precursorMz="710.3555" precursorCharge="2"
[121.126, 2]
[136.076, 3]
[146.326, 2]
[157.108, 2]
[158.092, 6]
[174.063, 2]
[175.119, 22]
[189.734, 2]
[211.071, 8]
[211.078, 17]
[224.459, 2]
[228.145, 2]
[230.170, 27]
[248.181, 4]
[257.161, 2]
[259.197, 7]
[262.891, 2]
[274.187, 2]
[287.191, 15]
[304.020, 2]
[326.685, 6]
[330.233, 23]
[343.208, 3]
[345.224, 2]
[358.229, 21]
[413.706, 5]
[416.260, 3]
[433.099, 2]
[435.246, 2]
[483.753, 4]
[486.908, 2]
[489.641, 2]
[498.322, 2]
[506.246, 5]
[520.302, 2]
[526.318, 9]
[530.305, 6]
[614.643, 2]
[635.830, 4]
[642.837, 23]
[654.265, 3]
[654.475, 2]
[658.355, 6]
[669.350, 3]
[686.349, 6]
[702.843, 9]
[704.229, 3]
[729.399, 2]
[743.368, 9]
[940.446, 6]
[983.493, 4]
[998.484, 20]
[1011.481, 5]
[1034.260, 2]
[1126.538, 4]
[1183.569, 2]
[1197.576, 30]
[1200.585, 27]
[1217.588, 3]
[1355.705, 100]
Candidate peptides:
  (tmt)-GAPAC(cam)GM(ox)NAAVR (0.99)
Monoisotopic mass: 1418.6961 Da | Precursor error: +0.2 ppm | Share of listed intensity explained: 40% | Cleavage: one end was not made by the enzyme | Order not shown by the fragments: P3-A4
Peak assignments: y1-H2O at 157.108 | y1-NH3 at 158.092 | y1 at 175.119 | tag ion at 230.170 | y2-NH3 at 257.161 | a1 at 259.197 | y2 at 274.187 | b1 at 287.191 | a2 at 330.233 | y3 at 345.224 | b2 at 358.229 | y4 at 416.260 | a4 at 498.322 | b4 at 526.318 | y5 at 530.305 | a5 at 658.355 | b5 at 686.349 | b6 at 743.368 | b8-CH4SO at 940.446 | y10-CH4SO at 998.484 | b9-CH4SO at 1011.481

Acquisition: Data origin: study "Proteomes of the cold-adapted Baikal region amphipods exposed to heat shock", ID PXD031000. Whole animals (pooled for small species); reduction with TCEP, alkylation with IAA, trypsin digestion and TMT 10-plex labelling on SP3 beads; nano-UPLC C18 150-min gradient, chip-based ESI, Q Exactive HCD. Sample details: organism: Eulimnogammarus verrucosus; material: whole body; mixed conditions: heat shock (24.6 °C, 24 h), control 6 °C before and after exposition, pooled reference. The protease here was trypsin. Spectra from Q Exactive. Where isotope peaks gave a fragment's charge, it was converted to its singly charged m/z.